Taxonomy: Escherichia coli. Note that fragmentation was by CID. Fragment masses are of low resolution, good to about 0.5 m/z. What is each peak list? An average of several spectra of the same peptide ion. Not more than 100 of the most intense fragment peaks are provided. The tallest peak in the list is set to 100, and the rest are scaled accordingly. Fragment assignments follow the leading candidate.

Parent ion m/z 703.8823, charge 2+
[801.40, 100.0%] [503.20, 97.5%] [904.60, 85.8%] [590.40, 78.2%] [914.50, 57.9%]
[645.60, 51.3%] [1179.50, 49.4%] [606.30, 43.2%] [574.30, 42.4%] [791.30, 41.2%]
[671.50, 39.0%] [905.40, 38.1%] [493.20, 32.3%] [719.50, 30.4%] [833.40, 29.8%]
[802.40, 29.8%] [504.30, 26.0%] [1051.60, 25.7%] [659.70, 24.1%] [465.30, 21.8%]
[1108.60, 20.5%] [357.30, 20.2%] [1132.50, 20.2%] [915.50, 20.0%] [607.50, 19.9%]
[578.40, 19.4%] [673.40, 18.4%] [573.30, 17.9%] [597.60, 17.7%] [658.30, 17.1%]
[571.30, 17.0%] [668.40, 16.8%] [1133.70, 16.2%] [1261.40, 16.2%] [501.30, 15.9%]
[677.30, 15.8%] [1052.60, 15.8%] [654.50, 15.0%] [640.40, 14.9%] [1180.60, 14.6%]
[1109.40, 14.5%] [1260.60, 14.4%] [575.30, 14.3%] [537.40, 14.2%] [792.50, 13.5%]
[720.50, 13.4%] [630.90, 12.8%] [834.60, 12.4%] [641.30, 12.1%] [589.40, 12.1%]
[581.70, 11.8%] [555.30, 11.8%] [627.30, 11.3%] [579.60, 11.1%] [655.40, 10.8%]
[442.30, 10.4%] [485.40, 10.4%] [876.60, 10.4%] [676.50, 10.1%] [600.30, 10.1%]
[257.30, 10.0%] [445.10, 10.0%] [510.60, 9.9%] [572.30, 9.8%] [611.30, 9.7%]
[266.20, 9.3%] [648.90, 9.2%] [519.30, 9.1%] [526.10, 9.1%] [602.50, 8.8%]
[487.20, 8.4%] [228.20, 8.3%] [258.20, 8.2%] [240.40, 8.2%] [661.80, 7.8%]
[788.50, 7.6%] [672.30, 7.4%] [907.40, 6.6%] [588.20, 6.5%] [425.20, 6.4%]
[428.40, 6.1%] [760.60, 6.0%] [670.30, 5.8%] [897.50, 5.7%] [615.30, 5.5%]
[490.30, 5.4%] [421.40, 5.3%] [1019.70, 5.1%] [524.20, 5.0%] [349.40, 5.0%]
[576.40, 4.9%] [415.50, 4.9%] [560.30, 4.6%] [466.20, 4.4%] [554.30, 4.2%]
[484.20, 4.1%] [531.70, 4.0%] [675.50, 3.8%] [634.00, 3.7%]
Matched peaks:
ion	m/z
y4	503.20
y5	574.30
y7	801.40
y8	914.50
y9	1051.60
y10	1108.60
y11	1179.50
y11++	590.40
y12++	654.50
b2	228.20
b5	493.20
b6	606.30
b7	719.50
b8	833.40
b9	904.60
b11	1132.50
b12	1260.60
y6-H2O	670.30
y8-NH3	897.50
b6-H2O	588.20
a5	465.30
y4 isotope	504.30
y5 isotope	575.30
b7 isotope	720.50
y7 isotope	802.40
b8 isotope	834.60
b9 isotope	905.40
y8 isotope	915.50
y9 isotope	1052.60
y10 isotope	1109.40
b11 isotope	1133.70
y11 isotope	1180.60
First choice: VQAGHLINAPMQK
Confidence: 99%
Close rivals: nothing close
Calculated monoisotopic mass: 1405.7500 Da | Share of listed intensity explained: 56% | From protein: Zinc import ATP-binding protein ZnuC (znuC, P0A9X1) | Protein positions: 108-120 | Species: Escherichia coli | Order taken from the database: P10-M11